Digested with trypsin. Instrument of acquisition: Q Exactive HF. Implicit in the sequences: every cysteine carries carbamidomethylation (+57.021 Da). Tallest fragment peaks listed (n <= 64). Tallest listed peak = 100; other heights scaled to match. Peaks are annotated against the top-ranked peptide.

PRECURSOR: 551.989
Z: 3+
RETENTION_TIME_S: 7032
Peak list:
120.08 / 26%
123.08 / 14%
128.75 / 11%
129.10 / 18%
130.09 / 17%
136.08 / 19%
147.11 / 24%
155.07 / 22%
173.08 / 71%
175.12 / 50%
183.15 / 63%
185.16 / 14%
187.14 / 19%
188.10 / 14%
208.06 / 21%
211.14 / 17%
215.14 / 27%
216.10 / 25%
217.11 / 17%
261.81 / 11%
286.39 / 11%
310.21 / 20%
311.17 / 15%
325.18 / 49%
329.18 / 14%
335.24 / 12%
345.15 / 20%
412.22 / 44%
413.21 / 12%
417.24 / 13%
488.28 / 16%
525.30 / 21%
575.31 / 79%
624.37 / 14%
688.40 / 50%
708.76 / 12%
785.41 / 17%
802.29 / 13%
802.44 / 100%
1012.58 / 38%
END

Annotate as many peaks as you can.
175.12 [y1+] | 183.15 [int(PI-CO)] | 187.14 [int(TL-CO)] | 188.10 [a2+] | 211.14 [int(PI)] | 215.14 [int(TL)] | 216.10 [b2+] | 310.21 [int(IVP)] | 311.17 [b3-H2O+] | 325.18 [int(PIN)] | 329.18 [b3+] | 412.22 [b4-H2O+] | 417.24 [y3+] | 488.28 [y4+] | 525.30 [b5-H2O+] | 575.31 [y5+] | 624.37 [b6-H2O+] | 688.40 [y6+] | 785.41 [y7-NH3+] | 802.44 [y7+] | 1012.58 [y9+]

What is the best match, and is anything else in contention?
NTLTIVPINLSALER (almost certain, 99%)